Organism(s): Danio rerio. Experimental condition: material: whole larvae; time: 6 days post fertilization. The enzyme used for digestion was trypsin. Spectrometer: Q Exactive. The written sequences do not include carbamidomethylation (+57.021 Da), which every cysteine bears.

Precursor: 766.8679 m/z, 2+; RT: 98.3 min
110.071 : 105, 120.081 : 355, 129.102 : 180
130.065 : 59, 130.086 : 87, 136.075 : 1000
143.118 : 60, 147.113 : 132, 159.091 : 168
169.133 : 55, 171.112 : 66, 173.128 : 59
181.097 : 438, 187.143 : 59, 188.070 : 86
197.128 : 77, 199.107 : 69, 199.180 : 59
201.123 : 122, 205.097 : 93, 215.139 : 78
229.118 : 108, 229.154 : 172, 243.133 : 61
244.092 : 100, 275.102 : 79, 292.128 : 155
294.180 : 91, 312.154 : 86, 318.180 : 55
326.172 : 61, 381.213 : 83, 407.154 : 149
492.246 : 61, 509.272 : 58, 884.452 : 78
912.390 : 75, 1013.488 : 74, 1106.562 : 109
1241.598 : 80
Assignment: YQDIEFDLQSFK (0.99)
Mods: none
Elemental formula: C71H101N15O23
Theoretical neutral mass: 1531.7195 Da
Precursor error: +1.2 ppm
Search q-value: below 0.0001
Protein: Uncharacterized protein LOC619255 precursor (cndp1, A0A8M1P6T9)
Location: 292-303
Organism: Danio rerio
Observed mass: 1531.721 Da
Annotation:
147.11,y1
294.18,y2
381.21,y3
509.27,y4
884.45,y7
1013.49,y8
1241.60,y10
292.13,b2
407.15,b3
129.10,y1-H2O
130.09,y1-NH3
492.25,y4-NH3
275.10,b2-NH3
201.12,int(DI-CO)
215.14,int(IE-CO)
229.12,int(DI)
243.13,int(IE)
244.09,int(QD)
120.08,F immonium
136.08,Y immonium